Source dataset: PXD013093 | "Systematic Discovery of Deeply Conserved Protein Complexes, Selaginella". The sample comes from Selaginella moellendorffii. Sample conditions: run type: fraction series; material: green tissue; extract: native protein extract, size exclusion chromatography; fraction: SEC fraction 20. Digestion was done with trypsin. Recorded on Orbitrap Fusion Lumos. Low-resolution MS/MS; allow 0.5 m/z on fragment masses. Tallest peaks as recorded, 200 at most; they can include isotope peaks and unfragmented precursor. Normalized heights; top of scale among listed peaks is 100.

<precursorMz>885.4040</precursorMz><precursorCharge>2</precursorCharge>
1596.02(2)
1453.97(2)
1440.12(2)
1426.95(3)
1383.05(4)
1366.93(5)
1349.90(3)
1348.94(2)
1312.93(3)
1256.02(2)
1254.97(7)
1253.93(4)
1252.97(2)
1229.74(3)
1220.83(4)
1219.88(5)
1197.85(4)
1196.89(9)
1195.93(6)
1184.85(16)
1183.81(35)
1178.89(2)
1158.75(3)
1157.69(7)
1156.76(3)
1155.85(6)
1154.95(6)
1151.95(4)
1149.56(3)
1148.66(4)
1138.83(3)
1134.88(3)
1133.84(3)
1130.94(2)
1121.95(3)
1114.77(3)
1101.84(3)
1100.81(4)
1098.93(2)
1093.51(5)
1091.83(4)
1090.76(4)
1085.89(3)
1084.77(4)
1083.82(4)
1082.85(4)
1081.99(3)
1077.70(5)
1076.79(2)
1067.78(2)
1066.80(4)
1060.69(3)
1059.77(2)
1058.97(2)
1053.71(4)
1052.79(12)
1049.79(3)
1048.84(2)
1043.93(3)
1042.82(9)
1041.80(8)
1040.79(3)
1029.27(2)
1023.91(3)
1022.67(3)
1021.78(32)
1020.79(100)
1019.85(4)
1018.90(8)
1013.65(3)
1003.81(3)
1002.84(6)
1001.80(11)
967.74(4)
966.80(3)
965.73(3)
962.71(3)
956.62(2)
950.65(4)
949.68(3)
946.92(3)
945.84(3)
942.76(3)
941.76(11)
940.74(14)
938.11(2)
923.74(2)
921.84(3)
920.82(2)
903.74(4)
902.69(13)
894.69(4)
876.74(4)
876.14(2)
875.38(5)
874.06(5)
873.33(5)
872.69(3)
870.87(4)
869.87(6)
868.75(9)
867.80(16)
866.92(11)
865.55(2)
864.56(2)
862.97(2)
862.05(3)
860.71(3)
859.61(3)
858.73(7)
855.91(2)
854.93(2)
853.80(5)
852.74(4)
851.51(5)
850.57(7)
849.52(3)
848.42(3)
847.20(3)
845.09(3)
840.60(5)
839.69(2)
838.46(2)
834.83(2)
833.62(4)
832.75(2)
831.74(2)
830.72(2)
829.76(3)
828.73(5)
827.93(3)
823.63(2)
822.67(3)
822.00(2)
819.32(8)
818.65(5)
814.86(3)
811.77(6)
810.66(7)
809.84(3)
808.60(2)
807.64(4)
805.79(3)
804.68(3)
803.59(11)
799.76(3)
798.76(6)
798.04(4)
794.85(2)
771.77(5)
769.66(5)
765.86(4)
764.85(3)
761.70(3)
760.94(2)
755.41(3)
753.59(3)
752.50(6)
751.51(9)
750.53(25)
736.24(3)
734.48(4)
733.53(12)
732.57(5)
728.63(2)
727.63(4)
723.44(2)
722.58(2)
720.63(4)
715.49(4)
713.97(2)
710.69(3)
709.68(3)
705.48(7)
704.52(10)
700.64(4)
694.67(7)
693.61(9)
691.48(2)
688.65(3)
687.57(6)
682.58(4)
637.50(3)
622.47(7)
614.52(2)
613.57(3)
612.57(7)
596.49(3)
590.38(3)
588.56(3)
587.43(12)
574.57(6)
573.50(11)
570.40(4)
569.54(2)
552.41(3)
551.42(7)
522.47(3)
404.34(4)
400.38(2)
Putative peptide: DLDNEYPTEAAFSAAR
P(correct): 0.99
Elemental formula: C76H112N20O29; Bonds covered: 6 of 15; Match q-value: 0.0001; Observed mass: 1768.793 Da; Order taken from the database: D1-E5, P7-E9, S13-R16
Fragment matches:
404.34,y4
551.42,y5
552.41,y5 iso1
570.40,b5-17
587.43,b5
588.56,b5 iso1
622.47,y6
693.61,y7
733.53,b6-17
734.48,b6-17 iso1
750.53,b6
751.51,b6 iso1
1020.79,y10
1021.78,y10 iso1
1077.70,b9
1148.66,b10
1149.56,b10 iso1
1183.81,y11
1184.85,y11 iso1